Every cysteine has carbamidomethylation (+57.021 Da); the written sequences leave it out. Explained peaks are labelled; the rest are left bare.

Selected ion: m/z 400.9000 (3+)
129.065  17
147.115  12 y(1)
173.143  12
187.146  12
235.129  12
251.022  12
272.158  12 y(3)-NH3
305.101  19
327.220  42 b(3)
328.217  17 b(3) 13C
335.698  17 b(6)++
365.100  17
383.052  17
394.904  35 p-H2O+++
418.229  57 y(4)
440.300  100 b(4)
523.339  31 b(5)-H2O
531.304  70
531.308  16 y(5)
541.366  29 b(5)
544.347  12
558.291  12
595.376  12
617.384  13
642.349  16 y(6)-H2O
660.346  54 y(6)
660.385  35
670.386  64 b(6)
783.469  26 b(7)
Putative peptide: RLGLTELEAAK
Assignment confidence: 0.99
Mods: none
Chemical formula: C52H93N15O17
Theoretical neutral mass: 1199.6874 Da
Precursor mass error: -7.7 ppm
Intensity explained: 66%
Bonds covered: 6 of 10

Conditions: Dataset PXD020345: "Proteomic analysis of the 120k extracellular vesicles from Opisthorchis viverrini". Sample species: Opisthorchis viverrini. Proteolysis: trypsin. Analysis was carried out on TripleTOF 6600.